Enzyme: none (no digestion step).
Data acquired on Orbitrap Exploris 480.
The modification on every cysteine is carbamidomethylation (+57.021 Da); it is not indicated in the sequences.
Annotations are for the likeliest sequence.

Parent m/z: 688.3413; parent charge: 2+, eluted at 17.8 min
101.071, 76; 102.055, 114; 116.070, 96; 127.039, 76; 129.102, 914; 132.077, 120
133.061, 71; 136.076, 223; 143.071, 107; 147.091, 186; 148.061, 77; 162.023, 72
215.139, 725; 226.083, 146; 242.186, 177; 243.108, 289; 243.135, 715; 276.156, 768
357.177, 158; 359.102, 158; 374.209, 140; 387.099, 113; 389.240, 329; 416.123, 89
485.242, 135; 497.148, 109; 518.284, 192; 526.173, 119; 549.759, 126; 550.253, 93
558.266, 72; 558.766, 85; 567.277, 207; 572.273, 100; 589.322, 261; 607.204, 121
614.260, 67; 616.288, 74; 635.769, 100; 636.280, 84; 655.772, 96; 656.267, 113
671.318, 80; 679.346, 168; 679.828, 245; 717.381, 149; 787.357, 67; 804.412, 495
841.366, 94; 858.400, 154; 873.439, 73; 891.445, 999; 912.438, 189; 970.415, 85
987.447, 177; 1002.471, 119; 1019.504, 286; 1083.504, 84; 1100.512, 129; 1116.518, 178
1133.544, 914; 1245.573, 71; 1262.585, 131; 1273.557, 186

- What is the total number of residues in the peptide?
  It contains 12 residues.

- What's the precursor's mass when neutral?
  In daltons, 1374.668, from (m/z − 1.00728) × 2.

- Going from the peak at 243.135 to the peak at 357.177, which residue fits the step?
  The gap amounts to 114.042; the matching residue is asparagine (N) at residue mass 114.043.

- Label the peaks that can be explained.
  148.061 -> y(1), 276.156 -> y(2), 389.240 -> y(3), 518.284 -> y(4), 589.322 -> y(5), 717.381 -> y(6), 804.412 -> y(7), 891.445 -> y(8), 1019.504 -> y(9), 1133.544 -> y(10), 567.277 -> y(10)^2, 1262.585 -> y(11), 243.135 -> b(2), 357.177 -> b(3), 485.242 -> b(4), 572.273 -> b(5), 787.357 -> b(7), 858.400 -> b(8), 987.447 -> b(9), 1100.512 -> b(10), 873.439 -> y(8)-18, 1002.471 -> y(9)-17, 1116.518 -> y(10)-17, 558.266 -> y(10)-18^2, 558.766 -> y(10)-17^2, 1245.573 -> y(11)-17, 841.366 -> b(8)-17, 970.415 -> b(9)-17, 1083.504 -> b(10)-17, 215.139 -> a(2), 679.828 -> prec-17^2, 242.186 -> int LK, 243.108 -> int NQ, 101.071 -> Q immonium, 102.055 -> E immonium

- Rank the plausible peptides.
  LENQSSQAELKE
Estimated confidence: 99%

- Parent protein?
  Chromogranin-A (CHGA, P10645), residues 108 to 119.

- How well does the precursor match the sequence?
  Using the theoretical m/z of 688.3386, one obtains an error of +3.9 ppm.

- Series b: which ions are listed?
  b2, b3, b4, b5, b7, b8, b9 and b10.